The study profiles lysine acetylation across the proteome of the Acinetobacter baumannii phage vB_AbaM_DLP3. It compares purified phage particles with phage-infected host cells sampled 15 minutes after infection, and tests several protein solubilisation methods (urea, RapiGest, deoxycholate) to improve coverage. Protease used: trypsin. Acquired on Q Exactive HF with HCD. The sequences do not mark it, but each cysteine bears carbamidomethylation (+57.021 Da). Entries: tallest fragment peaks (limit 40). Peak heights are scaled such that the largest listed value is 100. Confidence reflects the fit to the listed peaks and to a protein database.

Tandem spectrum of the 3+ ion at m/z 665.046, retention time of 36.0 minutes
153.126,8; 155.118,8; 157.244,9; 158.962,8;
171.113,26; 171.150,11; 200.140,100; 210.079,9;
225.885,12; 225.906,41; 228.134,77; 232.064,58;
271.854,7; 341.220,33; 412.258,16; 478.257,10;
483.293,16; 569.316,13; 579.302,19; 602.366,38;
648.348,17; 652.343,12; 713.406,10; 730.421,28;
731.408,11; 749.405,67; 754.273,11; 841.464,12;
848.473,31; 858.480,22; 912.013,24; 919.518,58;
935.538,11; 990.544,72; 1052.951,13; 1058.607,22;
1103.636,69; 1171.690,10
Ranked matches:
1. AVGSVTGHLLSIQQGASIVR	strong
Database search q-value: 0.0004; Neutral mass: 1992.116 Da; Order taken from the database: A1-V2, S4-L9, S11-I12, G15-R20
Peak identities:
153.126,8 <none>; 155.118,8 <none>; 157.244,9 <none>; 158.962,8 <none>;
171.113,26 <b2>; 171.150,11 <none>; 200.140,100 <a3>; 210.079,9 <none>;
225.885,12 <none>; 225.906,41 <none>; 228.134,77 <b3>; 232.064,58 <none>;
271.854,7 <none>; 341.220,33 <none>; 412.258,16 <none>; 478.257,10 <none>;
483.293,16 <none>; 569.316,13 <none>; 579.302,19 <none>; 602.366,38 <y6>;
648.348,17 <none>; 652.343,12 <none>; 713.406,10 <y7-NH3>; 730.421,28 <y7>;
731.408,11 <y14-NH3 2+>; 749.405,67 <none>; 754.273,11 <none>; 841.464,12 <y8-NH3>;
848.473,31 <none>; 858.480,22 <y8>; 912.013,24 <y18 2+>; 919.518,58 <none>;
935.538,11 <b10>; 990.544,72 <none>; 1052.951,13 <none>; 1058.607,22 <y10>;
1103.636,69 <none>; 1171.690,10 <y11>